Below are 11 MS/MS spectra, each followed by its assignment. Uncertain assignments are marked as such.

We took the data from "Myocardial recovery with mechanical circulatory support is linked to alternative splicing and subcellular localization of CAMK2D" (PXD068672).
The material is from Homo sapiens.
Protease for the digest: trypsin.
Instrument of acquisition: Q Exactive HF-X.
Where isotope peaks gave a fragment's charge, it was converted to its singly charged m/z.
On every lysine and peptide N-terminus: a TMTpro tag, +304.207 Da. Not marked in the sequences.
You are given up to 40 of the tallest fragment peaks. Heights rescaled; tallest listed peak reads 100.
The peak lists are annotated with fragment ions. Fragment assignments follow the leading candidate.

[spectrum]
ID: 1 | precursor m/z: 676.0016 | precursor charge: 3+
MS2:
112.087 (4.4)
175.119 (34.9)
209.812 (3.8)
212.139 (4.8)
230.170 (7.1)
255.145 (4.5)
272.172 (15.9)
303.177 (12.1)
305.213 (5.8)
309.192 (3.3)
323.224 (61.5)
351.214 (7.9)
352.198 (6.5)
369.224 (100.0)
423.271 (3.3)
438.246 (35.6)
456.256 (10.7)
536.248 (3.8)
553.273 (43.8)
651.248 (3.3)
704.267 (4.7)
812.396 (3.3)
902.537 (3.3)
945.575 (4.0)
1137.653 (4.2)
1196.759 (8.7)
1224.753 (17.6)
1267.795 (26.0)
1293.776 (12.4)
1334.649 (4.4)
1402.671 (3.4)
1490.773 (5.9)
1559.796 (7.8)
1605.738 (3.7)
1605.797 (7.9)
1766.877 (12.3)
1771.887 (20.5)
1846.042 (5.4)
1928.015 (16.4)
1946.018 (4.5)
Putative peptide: unassigned

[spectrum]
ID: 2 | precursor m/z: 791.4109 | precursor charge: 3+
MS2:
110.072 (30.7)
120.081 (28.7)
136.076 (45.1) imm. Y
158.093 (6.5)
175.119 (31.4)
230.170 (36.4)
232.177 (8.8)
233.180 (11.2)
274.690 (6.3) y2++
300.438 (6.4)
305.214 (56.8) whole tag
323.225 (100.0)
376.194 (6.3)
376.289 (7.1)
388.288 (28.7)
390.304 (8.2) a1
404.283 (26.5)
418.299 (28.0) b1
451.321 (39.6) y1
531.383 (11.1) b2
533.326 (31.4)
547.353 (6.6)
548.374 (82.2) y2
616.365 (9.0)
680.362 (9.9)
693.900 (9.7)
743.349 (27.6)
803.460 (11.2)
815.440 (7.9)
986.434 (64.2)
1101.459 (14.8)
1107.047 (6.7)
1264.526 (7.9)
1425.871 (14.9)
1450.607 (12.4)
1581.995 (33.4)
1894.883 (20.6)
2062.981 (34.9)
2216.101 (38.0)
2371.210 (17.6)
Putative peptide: LISLY[+79.9663]GGSM[+15.9949]EEMIPK (prob. 0.15) / LIS[+79.9663]LYGGSMEEM[+15.9949]IPK (prob. 0.05) / LIS[+79.9663]LYGGSM[+15.9949]EEMIPK (prob. 0.05)
The doubt is over which residue is modified.

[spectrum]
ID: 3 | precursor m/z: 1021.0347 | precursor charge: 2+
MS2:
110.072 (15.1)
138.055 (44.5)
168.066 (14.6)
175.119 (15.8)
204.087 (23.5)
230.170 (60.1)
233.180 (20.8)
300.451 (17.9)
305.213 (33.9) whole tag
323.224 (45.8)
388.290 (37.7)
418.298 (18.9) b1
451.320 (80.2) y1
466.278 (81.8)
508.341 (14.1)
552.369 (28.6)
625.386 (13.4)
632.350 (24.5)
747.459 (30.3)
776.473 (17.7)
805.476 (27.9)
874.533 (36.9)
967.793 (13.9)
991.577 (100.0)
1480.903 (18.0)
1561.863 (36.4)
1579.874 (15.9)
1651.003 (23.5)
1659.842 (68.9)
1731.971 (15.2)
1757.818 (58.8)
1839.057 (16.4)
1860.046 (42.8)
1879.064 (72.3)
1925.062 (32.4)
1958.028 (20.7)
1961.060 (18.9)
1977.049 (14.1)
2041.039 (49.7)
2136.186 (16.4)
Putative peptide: LEGS[+79.9663]SGGIGERYK (prob. 0.25) / LEGSSGGIGERY[+79.9663]K (prob. 0.20) / LEGSS[+79.9663]GGIGERYK (prob. 0.10)
The doubt is over which residue is modified.

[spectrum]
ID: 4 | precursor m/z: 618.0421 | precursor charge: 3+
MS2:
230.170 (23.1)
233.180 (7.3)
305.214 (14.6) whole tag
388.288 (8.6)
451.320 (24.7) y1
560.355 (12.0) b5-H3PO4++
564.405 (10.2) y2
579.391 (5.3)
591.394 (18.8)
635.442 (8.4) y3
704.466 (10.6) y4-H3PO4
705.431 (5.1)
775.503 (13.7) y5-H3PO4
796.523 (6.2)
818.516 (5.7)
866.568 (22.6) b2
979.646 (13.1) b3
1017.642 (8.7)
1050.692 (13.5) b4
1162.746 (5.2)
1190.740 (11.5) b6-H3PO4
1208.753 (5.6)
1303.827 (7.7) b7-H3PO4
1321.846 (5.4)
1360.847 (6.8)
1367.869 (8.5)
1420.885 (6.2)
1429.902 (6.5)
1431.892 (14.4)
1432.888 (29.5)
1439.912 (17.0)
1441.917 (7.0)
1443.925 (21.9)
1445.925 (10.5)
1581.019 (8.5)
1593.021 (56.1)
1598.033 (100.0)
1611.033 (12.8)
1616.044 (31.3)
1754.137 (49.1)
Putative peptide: KELAS[+79.9663]ALK (prob. 0.99)
Chemical formula: C62[13C]21H146N13[15N]6O24P
Intensity explained: 25%
Bonds covered: 6 of 7
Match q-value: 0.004

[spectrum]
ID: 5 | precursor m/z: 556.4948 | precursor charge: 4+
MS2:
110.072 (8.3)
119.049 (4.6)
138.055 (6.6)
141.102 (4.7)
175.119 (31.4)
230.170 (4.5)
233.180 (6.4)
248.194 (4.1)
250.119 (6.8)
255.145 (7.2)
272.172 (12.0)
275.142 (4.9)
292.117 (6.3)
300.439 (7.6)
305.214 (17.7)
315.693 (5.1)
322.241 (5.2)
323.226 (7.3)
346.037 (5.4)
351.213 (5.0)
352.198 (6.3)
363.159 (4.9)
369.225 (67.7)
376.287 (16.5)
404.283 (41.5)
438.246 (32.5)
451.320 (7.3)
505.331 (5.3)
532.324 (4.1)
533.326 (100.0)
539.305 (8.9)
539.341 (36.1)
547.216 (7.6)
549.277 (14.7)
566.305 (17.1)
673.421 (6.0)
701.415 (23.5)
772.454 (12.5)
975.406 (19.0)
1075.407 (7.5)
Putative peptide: unidentified

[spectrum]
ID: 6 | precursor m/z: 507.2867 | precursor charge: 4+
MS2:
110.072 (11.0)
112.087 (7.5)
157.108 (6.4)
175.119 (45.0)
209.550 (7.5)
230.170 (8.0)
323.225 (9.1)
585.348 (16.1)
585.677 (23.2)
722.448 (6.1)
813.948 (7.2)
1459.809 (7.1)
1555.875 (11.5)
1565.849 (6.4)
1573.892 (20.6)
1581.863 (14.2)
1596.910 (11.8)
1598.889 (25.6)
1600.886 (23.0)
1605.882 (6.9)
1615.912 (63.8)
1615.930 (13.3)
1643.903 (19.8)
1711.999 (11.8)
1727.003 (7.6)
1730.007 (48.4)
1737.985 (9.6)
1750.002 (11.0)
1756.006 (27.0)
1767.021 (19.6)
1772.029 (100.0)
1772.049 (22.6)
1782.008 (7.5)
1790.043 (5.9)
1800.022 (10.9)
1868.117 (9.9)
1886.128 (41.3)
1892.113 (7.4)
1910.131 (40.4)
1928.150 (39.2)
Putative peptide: unidentified

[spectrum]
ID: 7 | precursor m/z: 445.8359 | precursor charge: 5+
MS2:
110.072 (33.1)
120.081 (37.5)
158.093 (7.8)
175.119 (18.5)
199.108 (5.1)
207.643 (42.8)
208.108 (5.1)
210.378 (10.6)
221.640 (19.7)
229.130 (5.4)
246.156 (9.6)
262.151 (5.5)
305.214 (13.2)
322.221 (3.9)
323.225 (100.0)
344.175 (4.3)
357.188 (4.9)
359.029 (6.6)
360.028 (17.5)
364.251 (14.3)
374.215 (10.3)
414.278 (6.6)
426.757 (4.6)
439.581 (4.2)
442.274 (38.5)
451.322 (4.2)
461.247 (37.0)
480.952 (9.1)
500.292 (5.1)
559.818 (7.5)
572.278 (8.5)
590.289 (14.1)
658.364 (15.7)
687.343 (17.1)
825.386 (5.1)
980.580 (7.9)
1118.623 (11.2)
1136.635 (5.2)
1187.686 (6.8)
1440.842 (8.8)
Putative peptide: no confident match

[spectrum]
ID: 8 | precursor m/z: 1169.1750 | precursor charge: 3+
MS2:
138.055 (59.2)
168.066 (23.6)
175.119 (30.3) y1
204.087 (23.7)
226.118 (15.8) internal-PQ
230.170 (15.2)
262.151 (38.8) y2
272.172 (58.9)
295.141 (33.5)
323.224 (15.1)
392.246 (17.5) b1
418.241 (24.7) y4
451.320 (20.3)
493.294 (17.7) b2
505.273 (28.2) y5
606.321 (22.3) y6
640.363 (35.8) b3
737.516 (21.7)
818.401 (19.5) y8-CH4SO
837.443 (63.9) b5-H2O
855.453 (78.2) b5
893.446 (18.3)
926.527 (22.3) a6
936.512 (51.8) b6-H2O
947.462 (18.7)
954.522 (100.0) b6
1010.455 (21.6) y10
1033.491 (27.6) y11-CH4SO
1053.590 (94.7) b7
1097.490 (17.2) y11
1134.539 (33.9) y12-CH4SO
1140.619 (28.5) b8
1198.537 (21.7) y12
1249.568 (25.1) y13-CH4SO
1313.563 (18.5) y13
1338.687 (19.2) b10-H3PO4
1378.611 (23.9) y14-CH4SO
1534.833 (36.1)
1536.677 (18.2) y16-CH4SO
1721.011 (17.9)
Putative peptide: STFQSVVSES[+79.9663]PQEDSAEDTSGAEM[+15.9949]TSGVSR (prob. 0.90)
Chemical formula: C132[13C]7H223N36[15N]2O63PS
Intensity explained: 72%
Bonds covered: 16 of 29
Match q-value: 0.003

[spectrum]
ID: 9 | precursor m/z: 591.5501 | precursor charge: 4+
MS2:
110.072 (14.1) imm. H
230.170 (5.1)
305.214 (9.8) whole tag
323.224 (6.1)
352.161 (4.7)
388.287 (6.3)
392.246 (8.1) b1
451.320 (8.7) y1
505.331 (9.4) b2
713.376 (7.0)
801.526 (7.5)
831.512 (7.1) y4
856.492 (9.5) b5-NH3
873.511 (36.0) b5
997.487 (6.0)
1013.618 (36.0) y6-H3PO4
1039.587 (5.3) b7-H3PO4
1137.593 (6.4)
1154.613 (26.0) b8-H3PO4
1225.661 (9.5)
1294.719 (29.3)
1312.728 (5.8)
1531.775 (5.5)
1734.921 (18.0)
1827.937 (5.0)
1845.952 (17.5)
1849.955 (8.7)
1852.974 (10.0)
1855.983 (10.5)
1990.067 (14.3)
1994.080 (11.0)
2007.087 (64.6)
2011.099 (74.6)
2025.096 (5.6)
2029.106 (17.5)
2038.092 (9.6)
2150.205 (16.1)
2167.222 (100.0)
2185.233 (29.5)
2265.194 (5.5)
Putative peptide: SIPRDPS[+79.9663]DLS[+79.9663]HSRK (prob. 0.95)
Chemical formula: C82[13C]14H163N25[15N]4O35P2
Intensity explained: 25%
Bonds covered: 5 of 13
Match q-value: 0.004

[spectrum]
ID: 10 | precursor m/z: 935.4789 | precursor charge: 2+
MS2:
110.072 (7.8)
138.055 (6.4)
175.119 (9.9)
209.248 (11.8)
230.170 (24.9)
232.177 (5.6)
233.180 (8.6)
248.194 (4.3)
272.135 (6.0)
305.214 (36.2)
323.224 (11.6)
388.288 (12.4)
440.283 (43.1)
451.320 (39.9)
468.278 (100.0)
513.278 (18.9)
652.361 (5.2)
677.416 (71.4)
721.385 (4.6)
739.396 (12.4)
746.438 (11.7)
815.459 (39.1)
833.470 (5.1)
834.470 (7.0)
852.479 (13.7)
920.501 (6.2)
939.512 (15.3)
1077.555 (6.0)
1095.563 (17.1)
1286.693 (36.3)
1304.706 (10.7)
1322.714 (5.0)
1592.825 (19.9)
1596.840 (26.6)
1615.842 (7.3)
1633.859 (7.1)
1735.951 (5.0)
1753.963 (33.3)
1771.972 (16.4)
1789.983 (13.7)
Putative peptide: unknown

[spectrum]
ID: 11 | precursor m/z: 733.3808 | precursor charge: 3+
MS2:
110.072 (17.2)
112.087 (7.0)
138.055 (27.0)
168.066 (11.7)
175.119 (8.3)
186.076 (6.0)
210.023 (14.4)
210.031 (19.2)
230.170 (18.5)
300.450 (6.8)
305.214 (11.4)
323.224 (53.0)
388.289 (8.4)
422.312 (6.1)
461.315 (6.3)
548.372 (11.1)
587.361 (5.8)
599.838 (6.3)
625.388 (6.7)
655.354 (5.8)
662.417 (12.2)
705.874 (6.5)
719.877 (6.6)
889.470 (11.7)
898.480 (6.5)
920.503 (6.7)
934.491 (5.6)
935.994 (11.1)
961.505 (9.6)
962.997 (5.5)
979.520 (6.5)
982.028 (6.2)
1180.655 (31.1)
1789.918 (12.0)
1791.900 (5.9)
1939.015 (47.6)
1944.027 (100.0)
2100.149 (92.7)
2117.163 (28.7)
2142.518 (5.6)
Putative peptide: not identified